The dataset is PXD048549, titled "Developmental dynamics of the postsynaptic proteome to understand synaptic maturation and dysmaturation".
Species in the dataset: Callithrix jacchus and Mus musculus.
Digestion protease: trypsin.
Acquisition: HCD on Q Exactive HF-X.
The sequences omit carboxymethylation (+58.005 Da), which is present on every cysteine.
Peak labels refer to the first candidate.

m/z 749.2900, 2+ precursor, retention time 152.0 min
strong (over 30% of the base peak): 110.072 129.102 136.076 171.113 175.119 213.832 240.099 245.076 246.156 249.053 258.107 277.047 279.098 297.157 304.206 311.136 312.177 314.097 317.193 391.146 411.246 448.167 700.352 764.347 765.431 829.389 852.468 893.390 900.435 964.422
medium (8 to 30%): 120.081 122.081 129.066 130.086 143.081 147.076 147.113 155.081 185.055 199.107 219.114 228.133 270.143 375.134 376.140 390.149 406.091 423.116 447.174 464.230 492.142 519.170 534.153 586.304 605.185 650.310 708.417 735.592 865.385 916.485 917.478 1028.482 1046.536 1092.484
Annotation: 175.12 y1 +R | 246.16 y2 +A | 317.19 y3 +A | 464.23 y4 +M[Oxidation] | 650.31 y5 +W | 764.35 y6 +N | 893.39 y7 +E | 964.42 y8 +A | 1092.48 y9 +Q | 277.05 b2 +DC | 406.09 b3 +E | 534.15 b4 +Q | 605.19 b5 +A | 700.35 y6-CH4SO | 829.39 y7-CH4SO | 900.44 y8-CH4SO | 1028.48 y9-CH4SO | 249.05 a2 | 448.17 int. NWM[Oxidation]
Top candidate: DCEQAENWM[Oxidation]AAR
ID confidence: near certain
Other contenders: nothing close
Chemical formula: C59H88N18O24S2; Monoisotopic mass: 1496.5660 Da; Mass error: -0.4 ppm; Precursor neutral mass: 1496.565 Da; Order not shown by the fragments: D1-C2